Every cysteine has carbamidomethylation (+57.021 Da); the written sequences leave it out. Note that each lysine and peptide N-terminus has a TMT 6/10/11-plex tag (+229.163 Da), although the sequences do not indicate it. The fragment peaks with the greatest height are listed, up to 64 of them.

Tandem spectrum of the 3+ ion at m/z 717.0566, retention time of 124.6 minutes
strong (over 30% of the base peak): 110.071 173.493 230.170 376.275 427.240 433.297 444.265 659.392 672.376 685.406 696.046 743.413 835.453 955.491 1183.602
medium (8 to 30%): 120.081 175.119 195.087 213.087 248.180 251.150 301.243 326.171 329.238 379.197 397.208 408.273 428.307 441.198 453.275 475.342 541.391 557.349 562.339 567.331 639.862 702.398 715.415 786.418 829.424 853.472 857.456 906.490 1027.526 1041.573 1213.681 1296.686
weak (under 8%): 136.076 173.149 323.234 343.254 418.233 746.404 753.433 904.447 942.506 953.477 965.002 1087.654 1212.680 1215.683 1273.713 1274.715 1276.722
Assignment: VDIDAPDIDIHGPEGK
Posterior probability: 0.99
Molecular formula: C89[13C]8H155N21[15N]2O31 | Precursor mass error: +0.5 ppm | Share of listed intensity explained: 64% | Cleavages seen: 12 of 15 | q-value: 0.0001 | Order not shown by the fragments: P6-D7, I8-D9, H11-G12
Annotation:
cleaved tag	230.170
immonium H	110.071
b4	672.376
b5	743.413
b9	1183.602
y4	659.392
y1	376.275
b7	955.491
y6-H2O	835.453
y6 2+	427.240
y2	433.297
b2	444.265
internal-PDID	441.198
b1	329.238
internal-IDAP	397.208
internal-HG	195.087
y6	853.472
internal-PD	213.087
b10	1296.686
internal-IH	251.150
a1	301.243
b3	557.349
y3	562.339
a5	715.415
internal-PDI	326.171
y6-H2O 2+	418.233

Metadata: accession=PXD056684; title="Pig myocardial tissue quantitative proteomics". Derived from Sus scrofa domesticus. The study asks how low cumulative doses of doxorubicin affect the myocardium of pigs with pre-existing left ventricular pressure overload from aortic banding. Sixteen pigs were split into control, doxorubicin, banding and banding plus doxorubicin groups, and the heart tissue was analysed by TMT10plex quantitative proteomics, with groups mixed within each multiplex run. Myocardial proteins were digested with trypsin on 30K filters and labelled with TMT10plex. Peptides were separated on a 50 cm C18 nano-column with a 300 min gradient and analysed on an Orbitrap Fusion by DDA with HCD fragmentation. Experimental condition: strain: Large White; material: myocardial tissue. The peptides result from digestion with trypsin. Spectra were acquired by HCD fragmentation; the instrument was Orbitrap Fusion.